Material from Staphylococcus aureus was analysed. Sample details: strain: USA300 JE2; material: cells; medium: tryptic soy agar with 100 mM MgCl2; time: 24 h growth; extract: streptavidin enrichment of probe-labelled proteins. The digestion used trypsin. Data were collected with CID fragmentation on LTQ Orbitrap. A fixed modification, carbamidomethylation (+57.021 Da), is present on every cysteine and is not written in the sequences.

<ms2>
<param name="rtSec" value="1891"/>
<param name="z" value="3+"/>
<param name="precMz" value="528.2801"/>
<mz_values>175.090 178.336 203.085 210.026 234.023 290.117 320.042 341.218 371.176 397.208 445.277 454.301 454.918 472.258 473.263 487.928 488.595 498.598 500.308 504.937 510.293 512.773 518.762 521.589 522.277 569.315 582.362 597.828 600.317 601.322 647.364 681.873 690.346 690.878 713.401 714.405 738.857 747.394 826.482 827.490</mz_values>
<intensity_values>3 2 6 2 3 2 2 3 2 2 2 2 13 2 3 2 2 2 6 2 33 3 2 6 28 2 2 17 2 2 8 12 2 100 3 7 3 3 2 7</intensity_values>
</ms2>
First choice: AMSVGLALAEDHLAGK, probability 90%
PTMs: none
Elemental formula: C68H115N19O22S
Theoretical neutral mass: 1581.8185 Da
Backbone bonds with an ion: 6 of 15
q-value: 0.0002
Taxon: Staphylococcus aureus
Observed mass: 1581.818 Da
Termini: one end was not made by the enzyme
What each peak is:
a2+ 175.090
b2+ 203.085
b3+ 290.117
internal VGLA 341.218
b4-H2O+ 371.176
y10++ 512.773
prec-H2O+++ 522.277
y11++ 569.315
y12++ 597.828
y13++ 647.364
y14-H2O++ 681.873
b14++ 690.346
y14++ 690.878
y15-H2O++ 747.394